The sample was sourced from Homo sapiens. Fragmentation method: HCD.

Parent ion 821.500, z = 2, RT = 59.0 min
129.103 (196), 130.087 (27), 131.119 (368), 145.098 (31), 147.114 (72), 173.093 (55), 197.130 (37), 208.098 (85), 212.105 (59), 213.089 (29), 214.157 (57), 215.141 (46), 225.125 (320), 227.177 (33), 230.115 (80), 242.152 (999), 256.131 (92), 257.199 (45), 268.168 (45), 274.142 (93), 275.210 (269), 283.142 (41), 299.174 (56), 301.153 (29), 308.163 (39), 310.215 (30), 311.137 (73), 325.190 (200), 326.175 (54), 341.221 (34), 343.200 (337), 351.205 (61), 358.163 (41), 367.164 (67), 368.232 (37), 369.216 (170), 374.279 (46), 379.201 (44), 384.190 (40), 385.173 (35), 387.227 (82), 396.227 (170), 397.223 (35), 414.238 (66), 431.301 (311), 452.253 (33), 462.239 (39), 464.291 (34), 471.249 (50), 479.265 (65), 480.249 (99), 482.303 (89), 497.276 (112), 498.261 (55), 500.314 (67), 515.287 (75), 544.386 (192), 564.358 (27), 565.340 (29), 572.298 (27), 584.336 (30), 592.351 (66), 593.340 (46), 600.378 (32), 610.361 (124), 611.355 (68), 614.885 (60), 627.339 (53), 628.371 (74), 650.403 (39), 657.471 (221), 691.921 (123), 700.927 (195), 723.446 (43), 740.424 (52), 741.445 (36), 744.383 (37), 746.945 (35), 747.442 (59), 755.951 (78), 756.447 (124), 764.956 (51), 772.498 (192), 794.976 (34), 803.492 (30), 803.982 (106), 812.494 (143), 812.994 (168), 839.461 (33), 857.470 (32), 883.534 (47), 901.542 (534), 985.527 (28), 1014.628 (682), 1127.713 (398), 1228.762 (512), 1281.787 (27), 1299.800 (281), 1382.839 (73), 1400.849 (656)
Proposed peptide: LQTATLIEDILGVKK, 99%
Formula: C74H132N18O23
Theoretical neutral mass: 1640.9713 Da
Matched intensity: 79%
Bond coverage: 14 of 14
From protein: Short transient receptor potential channel 4-associated protein (TRPC4AP, Q8TEL6)
Location: 205-219
Species: Homo sapiens
Assigned peaks:
242.152: b2+
1014.628: y9+
1400.849: y13+
901.542: y8+
1228.762: y11+
1127.713: y10+
343.200: b3+
225.125: b2-NH3+
431.301: y4+
1299.800: y12+
275.210: y2+
657.471: y6+
325.190: b3-H2O+
129.103: y1-H2O+
700.927: y13++
544.386: y5+
772.498: y7+
396.227: b4-H2O+
812.994: p-H2O++ iso1
812.494: p-H2O++
756.447: y14-NH3++
610.361: b6-H2O+
691.921: y13-H2O++
497.276: b5-H2O+
274.142: TAT internal
256.131: TAT-H2O internal
387.227: TATL internal
230.115: QT internal
755.951: y14-H2O++
515.287: b5+
628.371: b6+
1382.839: y13-H2O+
147.114: y1+
414.238: b4+
614.885: y11++
212.105: QT-H2O internal
214.157: a2+
173.093: TA internal
498.261: b5-NH3+
326.175: b3-NH3+
764.956: y14++
471.249: LIED internal
883.534: y8-H2O+
374.279: y3+
215.141: TL internal
257.199: y2-H2O+
723.446: b7-H2O+
283.142: QTA-H2O internal
358.163: IED internal
650.403: y12++
197.130: TL-H2O internal
227.177: LI internal
600.378: a6+
145.098: TA-CO internal
301.153: QTA internal
985.527: b9+
130.087: y1-NH3+
564.358: y10++
1281.787: y12-H2O+